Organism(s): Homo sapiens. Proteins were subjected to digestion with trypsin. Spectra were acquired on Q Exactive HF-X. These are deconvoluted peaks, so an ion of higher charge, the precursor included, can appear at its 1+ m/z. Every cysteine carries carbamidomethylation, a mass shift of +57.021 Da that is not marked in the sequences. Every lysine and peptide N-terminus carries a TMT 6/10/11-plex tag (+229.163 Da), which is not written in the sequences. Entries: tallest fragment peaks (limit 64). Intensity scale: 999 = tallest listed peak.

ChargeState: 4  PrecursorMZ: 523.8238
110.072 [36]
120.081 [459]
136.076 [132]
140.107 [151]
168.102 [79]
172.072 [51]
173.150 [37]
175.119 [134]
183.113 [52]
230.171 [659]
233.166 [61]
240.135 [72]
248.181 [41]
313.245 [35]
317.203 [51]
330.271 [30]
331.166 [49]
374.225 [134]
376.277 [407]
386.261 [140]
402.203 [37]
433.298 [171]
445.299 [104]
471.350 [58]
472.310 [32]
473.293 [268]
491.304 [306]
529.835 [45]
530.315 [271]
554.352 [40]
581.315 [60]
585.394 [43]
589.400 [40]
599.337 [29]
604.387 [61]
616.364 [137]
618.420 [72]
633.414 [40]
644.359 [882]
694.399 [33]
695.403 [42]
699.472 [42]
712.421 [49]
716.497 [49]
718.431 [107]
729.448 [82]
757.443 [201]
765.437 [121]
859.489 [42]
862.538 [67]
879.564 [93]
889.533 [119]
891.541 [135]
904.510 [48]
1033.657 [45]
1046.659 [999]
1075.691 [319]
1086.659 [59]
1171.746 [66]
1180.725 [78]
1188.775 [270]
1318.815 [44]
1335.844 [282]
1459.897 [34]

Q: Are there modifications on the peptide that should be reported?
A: No modification to report.

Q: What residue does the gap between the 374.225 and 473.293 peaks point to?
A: gap=99.068; residue=valine (V); residue mass=99.068

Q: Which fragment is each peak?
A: 376.28 [y1 +K]; 491.30 [y2 +D]; 604.39 [y3 +L]; 718.43 [y4 +N]; 1075.69 [y5 +K]; 1188.78 [y6 +I]; 1335.84 [y7 +F]; 317.20 [b1 +S]; 374.23 [b2 +G]; 473.29 [b3 +V]; 530.32 [b4 +G]; 644.36 [b5 +N]; 757.44 [b6 +I]; 904.51 [b7 +F]; 529.84 [y5-NH3++]; 1171.75 [y6-NH3]; 1318.82 [y7-NH3]; 445.30 [a3]; 616.36 [a5]; 729.45 [a6]; 172.07 [internal-GN]; 471.35 [internal-IK]; 472.31 [internal-KN]; 585.39 [internal-IKN]; 618.42 [internal-FIK]; 120.08 [imm F]; 230.17 [cleaved tag]

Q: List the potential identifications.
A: {"SGVGNIFIKNLDK": 0.99}

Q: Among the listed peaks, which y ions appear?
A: y1, y2, y3, y4, y5, y6 and y7.

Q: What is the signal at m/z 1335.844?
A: The peak at m/z 1335.844 is y7: the last 7 residues (FIKNLDK), charge 1+.